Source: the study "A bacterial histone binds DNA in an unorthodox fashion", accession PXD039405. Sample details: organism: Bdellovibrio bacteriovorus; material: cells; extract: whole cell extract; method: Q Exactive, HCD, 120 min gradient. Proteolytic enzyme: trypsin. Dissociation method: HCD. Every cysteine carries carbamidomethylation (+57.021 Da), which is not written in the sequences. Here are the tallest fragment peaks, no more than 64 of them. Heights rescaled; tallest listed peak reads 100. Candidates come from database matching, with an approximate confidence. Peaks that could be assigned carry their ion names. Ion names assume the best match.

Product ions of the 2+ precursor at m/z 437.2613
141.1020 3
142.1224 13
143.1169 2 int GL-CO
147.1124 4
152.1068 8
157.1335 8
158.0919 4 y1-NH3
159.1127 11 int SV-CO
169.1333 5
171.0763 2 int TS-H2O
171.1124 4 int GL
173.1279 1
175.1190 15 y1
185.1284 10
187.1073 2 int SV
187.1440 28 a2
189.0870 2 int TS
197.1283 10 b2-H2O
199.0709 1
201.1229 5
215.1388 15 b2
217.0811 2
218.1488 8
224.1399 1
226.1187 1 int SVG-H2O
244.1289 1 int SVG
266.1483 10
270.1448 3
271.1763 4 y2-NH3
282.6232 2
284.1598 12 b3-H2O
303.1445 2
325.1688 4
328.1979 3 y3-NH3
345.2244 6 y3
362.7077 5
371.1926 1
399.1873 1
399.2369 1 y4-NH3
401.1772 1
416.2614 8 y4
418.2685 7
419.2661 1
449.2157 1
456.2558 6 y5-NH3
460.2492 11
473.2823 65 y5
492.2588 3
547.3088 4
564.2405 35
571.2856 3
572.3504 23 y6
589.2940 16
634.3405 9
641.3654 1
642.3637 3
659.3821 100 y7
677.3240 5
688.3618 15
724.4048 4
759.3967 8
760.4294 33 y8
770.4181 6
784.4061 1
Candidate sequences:
  LTSVGAGLR - 0.99
Calculated mass: 872.5080 Da
Backbone bonds with an ion: 7 of 8
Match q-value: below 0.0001
Neutral mass: 872.508 Da
Residues the ladder does not order: G7-L8
Another precursor seems to contribute: LAVEAVDR [z=2] - 185.1284 (b2) | 460.2492 (y4) | 589.2940 (y5) | 688.3618 (y6) | 759.3967 (y7)